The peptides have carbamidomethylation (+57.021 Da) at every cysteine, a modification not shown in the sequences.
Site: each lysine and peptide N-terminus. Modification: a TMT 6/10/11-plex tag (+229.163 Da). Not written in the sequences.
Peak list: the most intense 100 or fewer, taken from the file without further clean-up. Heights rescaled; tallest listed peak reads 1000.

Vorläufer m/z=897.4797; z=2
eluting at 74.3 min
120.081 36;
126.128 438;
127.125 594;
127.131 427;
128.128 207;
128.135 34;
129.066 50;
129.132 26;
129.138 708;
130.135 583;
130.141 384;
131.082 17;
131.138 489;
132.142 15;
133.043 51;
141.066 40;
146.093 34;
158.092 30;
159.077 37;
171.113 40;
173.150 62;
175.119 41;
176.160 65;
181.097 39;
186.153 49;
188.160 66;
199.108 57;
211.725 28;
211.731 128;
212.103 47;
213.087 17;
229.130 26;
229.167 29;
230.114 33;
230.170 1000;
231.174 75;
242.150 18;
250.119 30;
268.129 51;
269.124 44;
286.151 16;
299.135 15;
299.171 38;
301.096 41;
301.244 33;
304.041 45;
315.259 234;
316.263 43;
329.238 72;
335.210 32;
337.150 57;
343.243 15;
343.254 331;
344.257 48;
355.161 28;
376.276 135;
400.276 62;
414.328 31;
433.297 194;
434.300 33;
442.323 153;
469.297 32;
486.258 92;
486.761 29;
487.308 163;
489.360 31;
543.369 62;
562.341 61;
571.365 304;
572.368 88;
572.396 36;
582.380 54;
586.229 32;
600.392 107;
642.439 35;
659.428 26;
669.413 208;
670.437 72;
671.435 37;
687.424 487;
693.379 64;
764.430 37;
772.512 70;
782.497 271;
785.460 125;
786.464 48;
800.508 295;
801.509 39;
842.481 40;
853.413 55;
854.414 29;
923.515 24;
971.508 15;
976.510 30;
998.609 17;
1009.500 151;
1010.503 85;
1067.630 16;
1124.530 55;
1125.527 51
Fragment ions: cleaved tag (230.170) | tag reporter (129.138) | tag reporter (127.125) | tag reporter (130.135) | tag reporter (131.138) | tag reporter (126.128) | tag reporter (127.131) | tag reporter (130.141) | b1 (343.254) | b3 (571.365) | a1 (315.259) | tag reporter (128.128) | y2 (433.297) | b2 (442.323) | y7 (1009.500) | y1 (376.276) | b5 (785.460) | b3 iso1 (572.368) | y7 iso1 (1010.503) | cleaved tag iso1 (231.174) | b4 (670.437) | y4 (693.379) | a3 (543.369) | y3 (562.341) | y8 (1124.530) | y5 (853.413) | imm C(cam) (133.043) | y8 iso1 (1125.527) | b1 iso1 (344.257) | b5 iso1 (786.464) | a1 iso1 (316.263) | b6 (842.481) | b4 iso1 (671.435) | a4 (642.439) | tag reporter (128.135) | y2 iso1 (434.300) | a2 (414.328) | y5 iso1 (854.414) | tag reporter (129.132) | tag reporter iso1 (132.142)
Proposed peptides:
- IVEVN(+0.98)GVCMEGK [secure]
Elemental formula: C71[13C]8H134N16[15N]2O24S2
Calculated monoisotopic mass: 1792.9469 Da
Precursor error: -1.1 ppm
Protein match: Na(+)/H(+) exchange regulatory cofactor NHE-RF1 (Nherf1, P70441)
Protein positions: 194-205
Measured neutral mass: 1792.945 Da
Order not shown by the fragments: none

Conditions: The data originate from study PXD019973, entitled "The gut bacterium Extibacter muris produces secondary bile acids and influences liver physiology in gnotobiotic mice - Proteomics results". This one is from Mus musculus. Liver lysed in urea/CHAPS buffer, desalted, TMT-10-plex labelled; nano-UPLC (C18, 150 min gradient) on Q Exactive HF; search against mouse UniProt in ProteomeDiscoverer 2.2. Sample conditions: material: liver. Cleaved with trypsin. Which instrument? Q Exactive HF.